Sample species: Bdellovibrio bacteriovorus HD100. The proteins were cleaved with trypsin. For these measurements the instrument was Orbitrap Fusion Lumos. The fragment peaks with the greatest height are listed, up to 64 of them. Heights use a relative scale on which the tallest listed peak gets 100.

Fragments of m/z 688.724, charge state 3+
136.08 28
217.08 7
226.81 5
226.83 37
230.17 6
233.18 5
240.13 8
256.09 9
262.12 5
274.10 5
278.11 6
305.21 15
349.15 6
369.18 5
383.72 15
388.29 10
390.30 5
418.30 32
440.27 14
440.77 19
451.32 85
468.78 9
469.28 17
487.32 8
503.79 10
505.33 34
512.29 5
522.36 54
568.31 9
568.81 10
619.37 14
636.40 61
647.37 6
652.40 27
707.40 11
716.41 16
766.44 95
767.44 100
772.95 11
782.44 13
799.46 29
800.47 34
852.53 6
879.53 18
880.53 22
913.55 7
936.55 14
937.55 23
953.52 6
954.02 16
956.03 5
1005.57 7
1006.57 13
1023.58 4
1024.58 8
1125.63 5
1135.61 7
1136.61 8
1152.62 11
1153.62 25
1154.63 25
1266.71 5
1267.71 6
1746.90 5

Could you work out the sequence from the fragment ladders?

The 3+ precursor at m/z 688.724 corresponds to a neutral mass of 2063.150 Da.

From the C-terminus, the y series, with water plus one proton (19.018) as its origin:
y1 451.32: +432.30 = K(+304.21)
y2 522.36: +71.04 = A
y3 636.40: +114.04 = N
y4 799.46: +163.06 = Y
Remaining mass between the last y ion and MH+: 1264.70 = a gap, left open

b series, reading in from the N-terminus, initial value a proton (1.007):
b1 418.30: +417.29 = L/I with the terminal +304.21
b2 505.33: +87.03 = S
b3 652.40: +147.07 = F
b4 766.44: +114.04 = N
b5 879.53: +113.09 = L/I
b6 936.55: +57.02 = G
b7 1023.58: +87.03 = S
b8 1152.62: +129.04 = E

Joining the ladders at b 1152.62 and y 799.46: 113.08 = L/I

We match the spectrum to (tmtpro)-LSFNLGSELYNAK(tmtpro), calculated mass 2063.155 Da. The steps do not tell L from I, so the letters chosen there are not shown by the ladders.

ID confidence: secure, 99%
Fragment ions:
766.44 b4
451.32 y1
636.40 y3
522.36 y2
505.33 b2
418.30 b1
799.46 y4
136.08 imm. Y
652.40 b3
879.53 b5
305.21 cleaved tag
619.37 y3-NH3
936.55 b6
782.44 y4-NH3
1152.62 b8
256.09 int(GSE-H2O)
487.32 b2-H2O
217.08 int(SE)
1005.57 b7-H2O
349.15 int(SFN)
278.11 int(YN)
262.12 int(FN)
390.30 a1
274.10 int(GSE)
512.29 y6-H2O++
1023.58 b7